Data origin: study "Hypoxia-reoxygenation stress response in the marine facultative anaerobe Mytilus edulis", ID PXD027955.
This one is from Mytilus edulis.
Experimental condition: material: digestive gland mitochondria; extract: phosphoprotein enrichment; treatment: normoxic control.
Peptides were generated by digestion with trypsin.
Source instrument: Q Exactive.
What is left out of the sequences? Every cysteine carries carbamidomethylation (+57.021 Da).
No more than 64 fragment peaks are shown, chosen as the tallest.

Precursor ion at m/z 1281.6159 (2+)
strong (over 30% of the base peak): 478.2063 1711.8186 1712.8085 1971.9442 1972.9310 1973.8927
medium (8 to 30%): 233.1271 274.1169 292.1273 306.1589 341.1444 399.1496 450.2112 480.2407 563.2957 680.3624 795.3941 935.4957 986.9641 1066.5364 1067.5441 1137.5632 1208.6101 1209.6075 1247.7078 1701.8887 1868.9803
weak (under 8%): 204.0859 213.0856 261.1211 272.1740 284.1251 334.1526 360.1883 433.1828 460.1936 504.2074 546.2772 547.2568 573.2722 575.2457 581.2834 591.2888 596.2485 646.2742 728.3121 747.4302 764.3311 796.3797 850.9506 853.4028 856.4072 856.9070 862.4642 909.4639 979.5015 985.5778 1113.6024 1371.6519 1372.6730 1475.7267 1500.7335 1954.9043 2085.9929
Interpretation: GSFWIPYPDQYAASALDTVGFEK
Estimated probability: 0.99
Other candidates: none found
Chemical formula: C121H168N26O36
Cleavages seen: 13 of 22
Protein: HSD17B12 (MEDL_24823, A0A8S3RWR4)
Residues: 223-245
Organism: Mytilus edulis
Matched peaks: {"1972.93": "y(18) 13C", "1971.94": "y(18)", "1712.81": "y(16) 13C", "478.21": "b(4)", "1711.82": "y(16)", "450.21": "a(4)", "1209.61": "y(21)^2", "1208.61": "y(12)", "1137.56": "y(11)", "274.12": "b(3)-H2O", "480.24": "y(4)", "292.13": "b(3)", "1067.54": "y(10) 13C", "1066.54": "y(10)", "341.14": "int. PDQ", "680.36": "y(6)", "233.13": "int. PY-CO", "795.39": "y(7)", "563.30": "a(5)", "306.16": "int. FW-CO", "591.29": "b(5)", "979.50": "y(9)", "504.21": "int. YPDQ", "1954.90": "y(18)-NH3", "575.25": "int. PDQYA", "334.15": "int. FW", "261.12": "int. PY", "856.91": "y(16)^2 13C", "460.19": "b(4)-H2O", "1371.65": "y(13)", "213.09": "int. PD", "573.27": "b(5)-H2O", "856.41": "y(16)^2"}